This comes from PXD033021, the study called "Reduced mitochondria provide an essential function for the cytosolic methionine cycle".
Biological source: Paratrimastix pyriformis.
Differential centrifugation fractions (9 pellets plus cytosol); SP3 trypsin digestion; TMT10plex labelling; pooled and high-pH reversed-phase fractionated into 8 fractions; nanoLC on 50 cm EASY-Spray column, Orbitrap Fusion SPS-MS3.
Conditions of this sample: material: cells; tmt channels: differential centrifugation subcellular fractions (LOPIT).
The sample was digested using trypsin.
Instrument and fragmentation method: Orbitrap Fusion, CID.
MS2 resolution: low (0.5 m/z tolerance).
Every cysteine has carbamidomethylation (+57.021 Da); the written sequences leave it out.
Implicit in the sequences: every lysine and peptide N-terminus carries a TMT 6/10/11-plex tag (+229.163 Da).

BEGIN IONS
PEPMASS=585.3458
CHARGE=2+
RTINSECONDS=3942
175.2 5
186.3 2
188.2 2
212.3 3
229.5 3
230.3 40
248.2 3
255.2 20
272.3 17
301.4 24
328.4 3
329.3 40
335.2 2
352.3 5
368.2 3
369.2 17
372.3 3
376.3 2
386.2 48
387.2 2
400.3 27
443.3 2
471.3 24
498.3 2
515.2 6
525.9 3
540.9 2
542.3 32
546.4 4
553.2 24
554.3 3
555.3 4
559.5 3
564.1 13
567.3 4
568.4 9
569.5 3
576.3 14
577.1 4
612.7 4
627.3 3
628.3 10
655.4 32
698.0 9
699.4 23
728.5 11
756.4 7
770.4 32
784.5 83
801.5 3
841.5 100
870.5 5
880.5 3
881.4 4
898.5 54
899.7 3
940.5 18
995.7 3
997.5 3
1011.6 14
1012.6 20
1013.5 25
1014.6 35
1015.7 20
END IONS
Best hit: VAAALENPR
Confidence: 0.99
Next best: -
Mass error: +0.3 ppm; Intensity explained: 66%; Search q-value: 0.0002; Organism: Paratrimastix pyriformis; Observed mass: 1168.677 Da
Annotated peaks: 175.2 (y1), 272.3 (y2), 386.2 (y3), 515.2 (y4), 628.3 (y5), 699.4 (y6), 770.4 (y7), 841.5 (y8), 329.3 (b1), 400.3 (b2), 471.3 (b3), 542.3 (b4), 655.4 (b5), 784.5 (b6), 898.5 (b7), 995.7 (b8), 255.2 (y2-17), 368.2 (y3-18), 369.2 (y3-17), 498.3 (y4-17), 880.5 (b7-18), 881.4 (b7-17), 301.4 (a1), 372.3 (a2), 443.3 (a3), 576.3 (prec-18(2+)), 387.2 (y3+i)